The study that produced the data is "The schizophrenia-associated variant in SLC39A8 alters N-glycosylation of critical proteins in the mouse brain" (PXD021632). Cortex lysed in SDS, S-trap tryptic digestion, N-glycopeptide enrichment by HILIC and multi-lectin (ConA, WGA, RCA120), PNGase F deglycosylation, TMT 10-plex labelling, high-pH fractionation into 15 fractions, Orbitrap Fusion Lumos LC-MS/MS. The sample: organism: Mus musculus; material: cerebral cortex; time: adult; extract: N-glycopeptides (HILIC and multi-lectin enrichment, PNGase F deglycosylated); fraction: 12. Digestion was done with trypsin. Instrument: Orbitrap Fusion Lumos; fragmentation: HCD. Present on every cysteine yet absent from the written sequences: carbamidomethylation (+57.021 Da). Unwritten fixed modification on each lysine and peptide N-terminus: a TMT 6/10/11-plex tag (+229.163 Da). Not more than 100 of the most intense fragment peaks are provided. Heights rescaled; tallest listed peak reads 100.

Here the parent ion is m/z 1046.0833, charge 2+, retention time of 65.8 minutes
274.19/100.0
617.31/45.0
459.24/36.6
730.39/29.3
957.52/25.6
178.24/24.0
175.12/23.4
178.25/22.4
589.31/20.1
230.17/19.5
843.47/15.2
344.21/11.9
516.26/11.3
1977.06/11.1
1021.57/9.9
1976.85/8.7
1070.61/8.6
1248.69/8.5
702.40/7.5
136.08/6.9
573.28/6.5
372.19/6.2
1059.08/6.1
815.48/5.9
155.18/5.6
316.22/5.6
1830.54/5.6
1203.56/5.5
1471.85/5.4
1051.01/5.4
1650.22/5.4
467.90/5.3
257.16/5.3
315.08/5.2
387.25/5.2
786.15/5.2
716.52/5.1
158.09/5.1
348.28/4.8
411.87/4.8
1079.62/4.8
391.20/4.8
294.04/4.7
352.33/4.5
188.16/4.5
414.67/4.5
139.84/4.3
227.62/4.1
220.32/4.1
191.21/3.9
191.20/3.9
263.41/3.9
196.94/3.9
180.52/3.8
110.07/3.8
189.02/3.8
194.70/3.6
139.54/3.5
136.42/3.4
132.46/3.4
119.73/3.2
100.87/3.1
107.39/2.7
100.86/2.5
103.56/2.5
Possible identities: {"NDGTILNLYSGLVLDVR": "99%"}
Modifications: only the fixed ones
Intensity explained: 63%
Fragment matches:
  136.08 immonium Y
  158.09 y1-NH3
  175.12 y1
  230.17 intact tag
  257.16 y2-NH3
  274.19 y2
  316.22 a1
  344.21 b1
  372.19 y3-NH3
  391.20 NLY internal
  459.24 b2
  516.26 b3
  589.31 a4
  617.31 b4
  702.40 a5
  730.39 b5
  815.48 a6
  843.47 b6
  957.52 b7
  1021.57 y9
  1070.61 b8
  1248.69 y11